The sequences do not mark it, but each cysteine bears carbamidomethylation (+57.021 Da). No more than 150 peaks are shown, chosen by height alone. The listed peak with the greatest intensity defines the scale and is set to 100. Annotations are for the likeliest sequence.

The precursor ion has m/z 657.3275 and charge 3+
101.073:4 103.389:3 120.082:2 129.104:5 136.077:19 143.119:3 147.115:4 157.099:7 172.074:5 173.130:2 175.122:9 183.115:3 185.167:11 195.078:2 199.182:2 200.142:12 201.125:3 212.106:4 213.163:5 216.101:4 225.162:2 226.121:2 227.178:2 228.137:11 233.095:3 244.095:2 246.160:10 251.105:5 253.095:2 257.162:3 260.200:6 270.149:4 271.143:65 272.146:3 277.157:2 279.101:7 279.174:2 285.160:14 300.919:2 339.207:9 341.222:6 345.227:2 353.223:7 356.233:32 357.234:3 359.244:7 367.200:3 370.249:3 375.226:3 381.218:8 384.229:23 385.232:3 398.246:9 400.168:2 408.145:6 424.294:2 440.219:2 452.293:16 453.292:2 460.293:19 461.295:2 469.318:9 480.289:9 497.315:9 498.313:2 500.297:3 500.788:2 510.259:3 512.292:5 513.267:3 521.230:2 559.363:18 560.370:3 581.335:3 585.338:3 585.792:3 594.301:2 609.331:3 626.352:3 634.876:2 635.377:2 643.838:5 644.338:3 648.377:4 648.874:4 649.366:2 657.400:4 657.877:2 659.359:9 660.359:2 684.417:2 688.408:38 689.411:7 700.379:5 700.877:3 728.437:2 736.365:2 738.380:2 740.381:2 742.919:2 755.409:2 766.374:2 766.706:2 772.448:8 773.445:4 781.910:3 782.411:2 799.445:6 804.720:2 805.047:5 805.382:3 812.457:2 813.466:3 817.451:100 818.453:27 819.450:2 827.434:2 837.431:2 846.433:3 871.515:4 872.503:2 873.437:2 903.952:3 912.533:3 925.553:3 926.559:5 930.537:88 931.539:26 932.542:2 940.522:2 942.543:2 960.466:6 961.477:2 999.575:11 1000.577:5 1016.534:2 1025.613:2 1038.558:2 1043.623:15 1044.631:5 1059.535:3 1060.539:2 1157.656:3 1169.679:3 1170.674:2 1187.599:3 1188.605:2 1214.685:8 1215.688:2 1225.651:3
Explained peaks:
y1: 175.122
y3: 345.227
y6: 736.365
y7: 873.437
y8: 960.466
y9: 1059.535
y10: 1187.599
y10^2: 594.301
y11^2: 643.838
y12^2: 700.379
y13^2: 781.910
y14^2: 846.433
y15^2: 903.952
b2: 279.101
b3: 408.145
y10-NH3^2: 585.792
y14-H2O^2: 837.431
a2: 251.105
Q immonium: 101.073
F immonium: 120.082
Y immonium: 136.077
y11^2 M+1: 644.338
y12^2 M+1: 700.877
y13^2 M+1: 782.411
y8 M+1: 961.477
y9 M+1: 1060.539
y10 M+1: 1188.605
Leading candidate: YDEYLVQVSHDFEGLR
Estimated probability: 0.90
Matched intensity: 11%
Cleavages seen: 12 of 15
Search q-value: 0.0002
Protein match: Putative gluconeogenesis factor (RAK27_08760, A0AAW9K2P0)
Measured neutral mass: 1968.961 Da
Stretches of unproven order: D11-E13, G14-L15
Likely interfering peptide: VGNLLEEVTIAR, 2+, precursor 657.39. Ions: b2 157.099, y2 246.160, b3 271.143, y3 359.244, b4 384.229, y4 460.293, b5 497.315, y5 559.363, y6 688.408, b7 755.409, y7 817.451, y8 930.537, y9 1043.623, y11 1214.685

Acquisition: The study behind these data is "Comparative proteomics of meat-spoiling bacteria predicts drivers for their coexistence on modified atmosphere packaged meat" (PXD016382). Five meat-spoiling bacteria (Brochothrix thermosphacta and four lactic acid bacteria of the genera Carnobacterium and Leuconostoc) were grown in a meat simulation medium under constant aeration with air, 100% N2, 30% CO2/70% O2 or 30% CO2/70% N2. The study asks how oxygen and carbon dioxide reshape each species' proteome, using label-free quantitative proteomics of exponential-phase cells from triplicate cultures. Conditions of this sample: material: bacterial cells; medium: meat simulation medium; time: exponential growth phase. Digestion was done with trypsin. Recorded with HCD fragmentation (instrument: Q Exactive HF-X).